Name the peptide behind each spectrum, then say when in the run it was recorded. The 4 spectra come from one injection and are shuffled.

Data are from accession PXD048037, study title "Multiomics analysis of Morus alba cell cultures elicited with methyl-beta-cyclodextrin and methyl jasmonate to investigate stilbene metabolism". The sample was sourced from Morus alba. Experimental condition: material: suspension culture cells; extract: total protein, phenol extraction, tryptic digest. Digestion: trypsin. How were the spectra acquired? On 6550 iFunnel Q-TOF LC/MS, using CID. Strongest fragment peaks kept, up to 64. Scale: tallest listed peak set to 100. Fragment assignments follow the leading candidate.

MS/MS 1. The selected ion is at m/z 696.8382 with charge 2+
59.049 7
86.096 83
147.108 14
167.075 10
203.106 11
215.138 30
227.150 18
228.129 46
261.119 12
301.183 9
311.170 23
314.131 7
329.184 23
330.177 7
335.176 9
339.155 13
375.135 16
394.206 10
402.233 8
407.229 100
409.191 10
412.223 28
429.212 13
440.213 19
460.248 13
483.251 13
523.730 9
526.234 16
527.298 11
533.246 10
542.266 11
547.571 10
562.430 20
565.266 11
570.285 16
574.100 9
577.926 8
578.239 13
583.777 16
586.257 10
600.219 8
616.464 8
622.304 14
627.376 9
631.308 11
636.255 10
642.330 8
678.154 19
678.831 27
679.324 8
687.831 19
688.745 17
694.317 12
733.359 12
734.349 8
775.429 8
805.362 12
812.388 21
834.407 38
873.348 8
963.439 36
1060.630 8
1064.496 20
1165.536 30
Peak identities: 407.229 is y3 | 570.285 is y4 | 733.359 is y5 | 834.407 is y6 | 963.439 is y7 | 1064.496 is y8 | 1165.536 is y9 | 329.184 is b4 | 409.191 is y6-17^2+ | 631.308 is y10-17^2+ | 311.170 is b4-18 | 412.223 is b5-18 | 805.362 is b8-18 | 687.831 is precursor-18^2+ | 215.138 is int. IT | 86.096 is Imm-L/I
Sequence: GGITTETYYPYK
Estimated probability: 0.99
Retention time: 42.5 min

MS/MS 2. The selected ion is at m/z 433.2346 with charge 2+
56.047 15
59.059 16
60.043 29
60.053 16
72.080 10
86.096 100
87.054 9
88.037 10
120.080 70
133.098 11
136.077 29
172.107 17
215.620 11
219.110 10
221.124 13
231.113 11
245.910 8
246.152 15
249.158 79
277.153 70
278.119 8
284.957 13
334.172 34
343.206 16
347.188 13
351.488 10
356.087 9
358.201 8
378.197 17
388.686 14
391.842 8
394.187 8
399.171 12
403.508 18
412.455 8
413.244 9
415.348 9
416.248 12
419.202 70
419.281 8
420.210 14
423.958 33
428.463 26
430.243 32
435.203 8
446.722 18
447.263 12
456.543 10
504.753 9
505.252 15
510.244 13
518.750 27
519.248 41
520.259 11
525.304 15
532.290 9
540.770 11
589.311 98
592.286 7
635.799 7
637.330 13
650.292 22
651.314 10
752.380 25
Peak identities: 419.202 is y3 | 532.290 is y4 | 589.311 is y5 | 752.380 is y6 | 277.153 is b2 | 334.172 is b3 | 447.263 is b4 | 249.158 is a2 | 86.096 is Imm-L/I | 136.077 is Imm-Y
Sequence: LYGLPM(+15.99)R
Estimated probability: 0.90
Retention time: 38.4 min

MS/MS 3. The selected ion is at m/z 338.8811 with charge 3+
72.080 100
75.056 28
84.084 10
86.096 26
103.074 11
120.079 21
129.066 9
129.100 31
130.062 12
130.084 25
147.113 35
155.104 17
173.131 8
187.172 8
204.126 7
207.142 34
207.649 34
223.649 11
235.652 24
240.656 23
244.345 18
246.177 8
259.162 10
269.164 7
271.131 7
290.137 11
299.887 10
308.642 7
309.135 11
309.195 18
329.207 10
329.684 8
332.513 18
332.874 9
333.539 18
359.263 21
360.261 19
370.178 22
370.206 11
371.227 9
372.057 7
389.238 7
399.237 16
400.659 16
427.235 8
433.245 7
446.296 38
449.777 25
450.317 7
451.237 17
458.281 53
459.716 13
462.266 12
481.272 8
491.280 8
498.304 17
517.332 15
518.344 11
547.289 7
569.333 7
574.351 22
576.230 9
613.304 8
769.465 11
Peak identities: 147.113 is y1 | 246.177 is y2 | 359.263 is y3 | 446.296 is y4 | 223.649 is y4^2+ | 517.332 is y5 | 574.351 is y6 | 458.281 is y9^2+ | 498.304 is b5 | 569.333 is b6 | 769.465 is b8 | 129.100 is y1-18 | 130.084 is y1-17 | 449.777 is y9-17^2+ | 481.272 is b5-17 | 332.874 is precursor-18^3+ | 371.227 is int. ASLV | 72.080 is Imm-V | 86.096 is Imm-L/I
Sequence: VKNVGASLVK
Estimated probability: 0.99
Retention time: 22.4 min

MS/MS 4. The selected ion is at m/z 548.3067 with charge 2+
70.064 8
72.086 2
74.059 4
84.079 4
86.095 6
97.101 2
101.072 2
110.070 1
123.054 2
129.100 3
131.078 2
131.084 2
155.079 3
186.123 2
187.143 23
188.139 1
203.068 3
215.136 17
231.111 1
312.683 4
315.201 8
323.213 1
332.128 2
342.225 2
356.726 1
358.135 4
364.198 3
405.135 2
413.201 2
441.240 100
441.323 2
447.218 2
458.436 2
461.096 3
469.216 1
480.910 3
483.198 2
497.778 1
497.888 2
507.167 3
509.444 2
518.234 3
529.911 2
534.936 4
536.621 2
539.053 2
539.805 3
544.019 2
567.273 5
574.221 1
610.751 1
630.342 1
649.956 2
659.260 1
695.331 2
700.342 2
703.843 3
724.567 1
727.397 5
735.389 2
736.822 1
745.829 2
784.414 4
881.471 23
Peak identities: 315.201 is y3 | 630.342 is y6 | 727.397 is y7 | 364.198 is y7^2+ | 784.414 is y8 | 881.471 is y9 | 441.240 is y9^2+ | 497.778 is y10^2+ | 215.136 is b2 | 129.100 is y1-18 | 413.201 is y4-17 | 74.059 is a1 | 187.143 is a2 | 155.079 is int. PG | 567.273 is int. PGPVTD | 70.064 is Imm-P | 84.079 is Imm-K-17 | 86.095 is Imm-L/I
Sequence: TLPGPVTDPAK
Estimated probability: 0.99
Retention time: 34.2 min